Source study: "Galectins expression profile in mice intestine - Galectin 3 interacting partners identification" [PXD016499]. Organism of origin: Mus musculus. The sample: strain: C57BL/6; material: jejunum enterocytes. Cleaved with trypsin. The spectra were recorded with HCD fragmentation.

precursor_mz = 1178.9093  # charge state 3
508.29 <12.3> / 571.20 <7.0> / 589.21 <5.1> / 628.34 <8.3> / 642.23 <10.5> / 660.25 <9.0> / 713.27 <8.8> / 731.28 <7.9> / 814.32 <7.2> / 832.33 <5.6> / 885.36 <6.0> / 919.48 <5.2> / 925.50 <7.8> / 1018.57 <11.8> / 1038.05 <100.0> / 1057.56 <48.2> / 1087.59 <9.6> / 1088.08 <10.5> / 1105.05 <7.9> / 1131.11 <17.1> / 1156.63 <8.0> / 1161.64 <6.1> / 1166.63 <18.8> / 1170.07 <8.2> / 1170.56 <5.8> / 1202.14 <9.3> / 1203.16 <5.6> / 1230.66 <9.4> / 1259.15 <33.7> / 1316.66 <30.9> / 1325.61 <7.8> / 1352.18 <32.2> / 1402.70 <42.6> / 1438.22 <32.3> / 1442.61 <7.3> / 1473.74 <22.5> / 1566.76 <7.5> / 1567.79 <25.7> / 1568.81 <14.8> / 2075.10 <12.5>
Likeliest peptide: SEGEGEAATADGGAASVPGAGPKPWQVPASASEVQIR [probable, 90%]
PTMs: none
Precursor mass error: +1.1 ppm
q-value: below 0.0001
From protein: BRISC and BRCA1-A complex member 1 (Babam1, Q3UI43)
Residues: 53-89
Order taken from the database: S1-E4, G5-E6, P18-A20, G21-Q26, P28-R37
Annotation:
508.29 <12.3> (PGAGPK internal) / 571.20 <7.0> (b6-H2O+) / 589.21 <5.1> (b6+) / 628.34 <8.3> (unknown) / 642.23 <10.5> (b7-H2O+) / 660.25 <9.0> (b7+) / 713.27 <8.8> (b8-H2O+) / 731.28 <7.9> (b8+) / 814.32 <7.2> (b9-H2O+) / 832.33 <5.6> (b9+) / 885.36 <6.0> (b10-H2O+) / 919.48 <5.2> (unknown) / 925.50 <7.8> (y17++) / 1018.57 <11.8> (unknown) / 1038.05 <100.0> (y20++) / 1057.56 <48.2> (y10+) / 1087.59 <9.6> (y21++) / 1088.08 <10.5> (unknown) / 1105.05 <7.9> (unknown) / 1131.11 <17.1> (y22++) / 1156.63 <8.0> (y11+) / 1161.64 <6.1> (unknown) / 1166.63 <18.8> (y23++) / 1170.07 <8.2> (unknown) / 1170.56 <5.8> (unknown) / 1202.14 <9.3> (y24++) / 1203.16 <5.6> (unknown) / 1230.66 <9.4> (y25++) / 1259.15 <33.7> (y26++) / 1316.66 <30.9> (y27++) / 1325.61 <7.8> (unknown) / 1352.18 <32.2> (y28++) / 1402.70 <42.6> (y29++) / 1438.22 <32.3> (y30++) / 1442.61 <7.3> (b17-H2O+) / 1473.74 <22.5> (y31++) / 1566.76 <7.5> (y33++) / 1567.79 <25.7> (unknown) / 1568.81 <14.8> (unknown) / 2075.10 <12.5> (y20+)